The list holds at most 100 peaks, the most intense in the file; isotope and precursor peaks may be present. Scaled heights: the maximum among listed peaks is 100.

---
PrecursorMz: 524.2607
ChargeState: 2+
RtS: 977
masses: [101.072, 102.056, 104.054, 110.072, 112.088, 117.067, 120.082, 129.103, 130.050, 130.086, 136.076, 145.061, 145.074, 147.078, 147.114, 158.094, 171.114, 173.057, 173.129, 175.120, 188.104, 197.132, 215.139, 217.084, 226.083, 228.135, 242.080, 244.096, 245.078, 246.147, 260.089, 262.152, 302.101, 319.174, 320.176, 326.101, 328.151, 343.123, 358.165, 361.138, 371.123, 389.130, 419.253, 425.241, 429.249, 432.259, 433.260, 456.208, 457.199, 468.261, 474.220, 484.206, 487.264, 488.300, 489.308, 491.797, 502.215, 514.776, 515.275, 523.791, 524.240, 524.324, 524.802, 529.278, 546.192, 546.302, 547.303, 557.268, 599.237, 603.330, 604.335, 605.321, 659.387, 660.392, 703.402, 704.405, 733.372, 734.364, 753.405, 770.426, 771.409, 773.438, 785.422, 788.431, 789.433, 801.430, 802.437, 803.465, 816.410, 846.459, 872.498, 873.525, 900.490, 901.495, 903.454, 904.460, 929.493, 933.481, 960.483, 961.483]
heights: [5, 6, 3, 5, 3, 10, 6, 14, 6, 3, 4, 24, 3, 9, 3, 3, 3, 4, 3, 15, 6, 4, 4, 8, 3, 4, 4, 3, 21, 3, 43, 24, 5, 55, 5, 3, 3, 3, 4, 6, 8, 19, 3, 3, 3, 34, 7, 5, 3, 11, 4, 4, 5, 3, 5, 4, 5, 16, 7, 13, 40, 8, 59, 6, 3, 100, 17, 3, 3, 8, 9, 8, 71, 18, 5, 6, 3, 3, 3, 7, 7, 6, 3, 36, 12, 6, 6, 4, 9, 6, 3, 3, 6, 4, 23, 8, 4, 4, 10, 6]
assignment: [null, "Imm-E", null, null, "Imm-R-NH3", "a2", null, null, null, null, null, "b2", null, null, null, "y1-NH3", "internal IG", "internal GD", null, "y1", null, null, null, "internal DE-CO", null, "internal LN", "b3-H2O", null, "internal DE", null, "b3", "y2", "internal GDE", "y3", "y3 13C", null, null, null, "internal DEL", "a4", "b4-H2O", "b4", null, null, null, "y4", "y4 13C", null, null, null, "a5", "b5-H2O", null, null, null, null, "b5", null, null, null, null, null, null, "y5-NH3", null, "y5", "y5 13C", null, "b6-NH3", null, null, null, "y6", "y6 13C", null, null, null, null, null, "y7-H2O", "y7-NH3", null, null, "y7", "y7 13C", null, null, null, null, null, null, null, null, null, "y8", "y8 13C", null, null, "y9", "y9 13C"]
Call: SGDELNIGSR - 0.99
Elemental formula: C41H70N14O18
Precursor mass error: +7.2 ppm
Matched intensity: 62%
From protein: Flavorubredoxin (SAMN02745219_01640, A0A1M6G5M6)
Residues: 124-133
Residues the ladder does not order: none

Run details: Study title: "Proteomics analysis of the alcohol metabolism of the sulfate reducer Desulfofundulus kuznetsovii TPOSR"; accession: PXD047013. organism=Desulfofundulus sp. TPOSR. Conditions of this sample: strain: TPOSR (DSM 110707); genome: GCF_011393055.1; material: cells; treatment: methanol (20 mM) as electron donor; time: mid-exponential phase. Protease: trypsin. Spectra were recorded on Orbitrap Exploris 480 using HCD fragmentation.